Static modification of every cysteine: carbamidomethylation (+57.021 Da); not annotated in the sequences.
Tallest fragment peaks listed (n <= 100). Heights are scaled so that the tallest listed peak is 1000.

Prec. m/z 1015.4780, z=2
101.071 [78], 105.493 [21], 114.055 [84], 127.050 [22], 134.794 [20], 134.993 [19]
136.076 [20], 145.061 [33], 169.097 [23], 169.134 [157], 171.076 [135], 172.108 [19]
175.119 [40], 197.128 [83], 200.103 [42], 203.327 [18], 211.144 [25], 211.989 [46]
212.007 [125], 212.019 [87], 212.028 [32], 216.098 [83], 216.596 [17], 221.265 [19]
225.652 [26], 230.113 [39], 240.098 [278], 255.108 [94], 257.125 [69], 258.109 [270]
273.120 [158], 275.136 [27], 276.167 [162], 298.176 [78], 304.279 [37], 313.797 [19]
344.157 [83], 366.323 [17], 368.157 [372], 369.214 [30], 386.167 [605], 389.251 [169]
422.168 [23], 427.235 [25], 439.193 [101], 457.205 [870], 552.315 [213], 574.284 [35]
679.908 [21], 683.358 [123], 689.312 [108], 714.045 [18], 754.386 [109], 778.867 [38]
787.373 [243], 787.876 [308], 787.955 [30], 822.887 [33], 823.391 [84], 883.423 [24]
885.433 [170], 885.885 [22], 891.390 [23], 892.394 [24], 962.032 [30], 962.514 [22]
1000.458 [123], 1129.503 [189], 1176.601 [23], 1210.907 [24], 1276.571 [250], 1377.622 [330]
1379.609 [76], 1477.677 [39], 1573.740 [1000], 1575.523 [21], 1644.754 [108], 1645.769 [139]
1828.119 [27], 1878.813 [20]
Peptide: [Acetyl]-AGSQAPVTFEDMAMYLTR (very strong)
PTMs: acetylation on the N-terminus; Monoisotopic mass: 2028.9285 Da; Precursor error: +6.4 ppm; Intensity explained: 80%; Source protein: Zinc finger protein 436 (ZNF436, Q9C0F3); Residues: 8-25; Measured neutral mass: 2028.941 Da; Order not fixed by the main ion series: P6-V7, T8-F9, M12-A13
Peak identities:
175.119	y1
276.167	y2
389.251	y3
552.315	y4
683.358	y5
885.433	y7
1000.458	y8
1129.503	y9
1377.622	y11
689.312	y11^2+
1573.740	y13
787.373	y13^2+
822.887	y14^2+
114.055	b1
171.076	b2
258.109	b3
386.167	b4
457.205	b5
778.867	y13-NH3^2+
240.098	b3-H2O
368.157	b4-H2O
439.193	b5-H2O
230.113	a3
127.050	int GS-H2O
145.061	int GS
169.097	int AP
169.134	int PV-CO
172.108	int QA-CO
197.128	int PV
200.103	int QA
216.098	int SQ
255.108	int GSQ-H2O
273.120	int GSQ
298.176	int PVT
344.157	int GSQA
369.214	int APVT
574.284	int PVTFE
101.071	immonium Q
136.076	immonium Y
787.876	y13^2+ iso1

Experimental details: The sample was obtained from Homo sapiens. Experimental condition: strain: U2OS; material: cells; method: Q Exactive HF; fraction: F5. Ions fragmented via HCD.